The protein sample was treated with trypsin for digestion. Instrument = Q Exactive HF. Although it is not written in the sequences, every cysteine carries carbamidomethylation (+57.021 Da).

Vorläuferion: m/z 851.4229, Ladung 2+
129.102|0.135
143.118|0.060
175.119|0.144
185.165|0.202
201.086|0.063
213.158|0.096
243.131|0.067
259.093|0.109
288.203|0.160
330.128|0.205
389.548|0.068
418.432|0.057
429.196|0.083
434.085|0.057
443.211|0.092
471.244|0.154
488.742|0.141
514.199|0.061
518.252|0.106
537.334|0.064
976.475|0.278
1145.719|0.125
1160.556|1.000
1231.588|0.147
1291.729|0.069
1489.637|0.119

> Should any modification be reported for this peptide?
No modifications to list.

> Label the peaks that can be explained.
y1 = 175.12; y2 = 288.20; y4 = 518.25; y8 = 976.48; y8(2+) = 488.74; y10 = 1160.56; y11 = 1231.59; b2 = 213.16; b4 = 471.24; a2 = 185.17; int. EA = 201.09; int. IE = 243.13; int. EE = 259.09; int. EEA = 330.13; int. IEEA = 443.21

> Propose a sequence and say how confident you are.
VIEEAPSPFVDDDLR 99%

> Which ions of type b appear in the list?
b2 and b4.

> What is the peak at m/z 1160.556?
That's y10 at m/z 1160.556, in other words the last 10 residues (PSPFVDDDLR), charge 1+.

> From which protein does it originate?
biotin carboxylase (BATR1942_07175, A0ABM5LXE7), residues 239 to 253.